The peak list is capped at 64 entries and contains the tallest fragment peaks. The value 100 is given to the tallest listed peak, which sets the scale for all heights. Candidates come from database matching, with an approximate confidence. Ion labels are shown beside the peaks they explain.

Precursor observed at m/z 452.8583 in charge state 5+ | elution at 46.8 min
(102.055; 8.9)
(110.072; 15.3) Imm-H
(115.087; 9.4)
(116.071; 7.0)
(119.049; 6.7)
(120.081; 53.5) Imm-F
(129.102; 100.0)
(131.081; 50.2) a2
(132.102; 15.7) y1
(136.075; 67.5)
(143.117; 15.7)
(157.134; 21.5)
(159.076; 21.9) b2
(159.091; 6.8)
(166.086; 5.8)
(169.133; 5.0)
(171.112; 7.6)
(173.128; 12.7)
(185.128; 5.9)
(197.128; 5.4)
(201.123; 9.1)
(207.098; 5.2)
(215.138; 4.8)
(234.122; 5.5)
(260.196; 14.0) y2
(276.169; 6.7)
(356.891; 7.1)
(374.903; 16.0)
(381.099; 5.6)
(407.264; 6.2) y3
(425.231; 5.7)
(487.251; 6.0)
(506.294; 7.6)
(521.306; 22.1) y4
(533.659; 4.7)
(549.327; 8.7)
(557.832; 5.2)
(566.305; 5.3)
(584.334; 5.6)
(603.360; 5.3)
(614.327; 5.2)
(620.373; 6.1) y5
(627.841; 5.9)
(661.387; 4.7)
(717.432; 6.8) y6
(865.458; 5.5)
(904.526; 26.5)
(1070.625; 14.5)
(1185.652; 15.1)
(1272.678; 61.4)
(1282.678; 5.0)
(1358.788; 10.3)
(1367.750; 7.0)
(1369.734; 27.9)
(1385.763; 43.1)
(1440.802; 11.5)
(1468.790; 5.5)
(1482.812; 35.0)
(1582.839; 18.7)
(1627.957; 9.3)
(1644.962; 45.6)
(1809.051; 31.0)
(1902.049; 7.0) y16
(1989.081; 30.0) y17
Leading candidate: SALSDLHAHKLRVDPVNFKL
Confidence in the match: 90%
Modified residues: none; Chemical formula: C102H166N30O28; Calculated mass: 2259.2488 Da; Precursor error: +2.8 ppm; Matched intensity: 24%; Cleavages seen: 9 of 19; Precursor neutral mass: 2259.255 Da

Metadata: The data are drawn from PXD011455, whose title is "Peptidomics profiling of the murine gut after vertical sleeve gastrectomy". Biological source: Mus musculus. The study asks whether raised plasma GLP-1 and PYY after bariatric surgery come from changes in gut hormone production. Peptides were profiled in stomach, intestinal regions and pancreas of mice after vertical sleeve gastrectomy or sham surgery. Experimental condition: extract: 80% acetonitrile supernatant, HLB solid phase extraction, reduced and alkylated peptides. The analysis was done without digesting the sample with a protease. What were the spectra measured on? Q Exactive.